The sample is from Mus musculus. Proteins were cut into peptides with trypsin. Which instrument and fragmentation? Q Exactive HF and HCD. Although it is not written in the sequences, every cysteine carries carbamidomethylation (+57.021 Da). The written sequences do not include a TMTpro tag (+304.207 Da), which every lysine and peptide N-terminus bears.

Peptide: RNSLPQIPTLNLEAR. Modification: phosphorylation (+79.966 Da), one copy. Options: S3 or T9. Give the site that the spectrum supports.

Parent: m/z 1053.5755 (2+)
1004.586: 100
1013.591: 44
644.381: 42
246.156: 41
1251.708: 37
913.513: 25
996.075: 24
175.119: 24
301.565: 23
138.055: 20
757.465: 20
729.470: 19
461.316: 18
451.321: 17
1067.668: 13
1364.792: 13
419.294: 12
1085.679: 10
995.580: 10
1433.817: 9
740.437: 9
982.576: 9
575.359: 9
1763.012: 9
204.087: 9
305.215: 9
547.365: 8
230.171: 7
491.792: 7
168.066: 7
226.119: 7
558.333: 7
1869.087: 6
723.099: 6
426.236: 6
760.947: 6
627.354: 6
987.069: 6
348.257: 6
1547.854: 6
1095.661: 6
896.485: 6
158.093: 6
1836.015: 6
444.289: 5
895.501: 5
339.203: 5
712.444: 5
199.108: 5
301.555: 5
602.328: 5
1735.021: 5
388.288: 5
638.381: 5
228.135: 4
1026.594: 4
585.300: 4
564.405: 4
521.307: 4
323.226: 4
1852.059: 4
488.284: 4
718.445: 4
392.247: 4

Fits S3, not T9: y8+ at 913.513, y11+ at 1251.708 and y12+ at 1364.792. The residue carrying it is S3: RNS(ph)LPQIPTLNLEAR.

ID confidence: confident
Fragment matches:
mz,ion
175.12,y1+
246.16,y2+
488.28,y4+
602.33,y5+
913.51,y8+
1026.59,y9+
1251.71,y11+
1364.79,y12+
461.32,b1+
575.36,b2+
158.09,y1-NH3+
585.30,y5-NH3+
895.50,y8-H2O+
896.49,y8-NH3+
1433.82,y13-H3PO4+
1547.85,y14-H3PO4+
558.33,b2-NH3+
644.38,b3-H3PO4+
757.47,b4-H3PO4+
982.58,b6-H3PO4+
1095.66,b7-H3PO4+
760.95,b11-H3PO4++
1763.01,b13-H3PO4+
547.37,a2+
1004.59,precursor-H3PO4++
199.11,internal-PT
226.12,internal-PQ
228.14,internal-LN
339.20,internal-LPQ
426.24,internal-PTLN
305.22,cleaved tag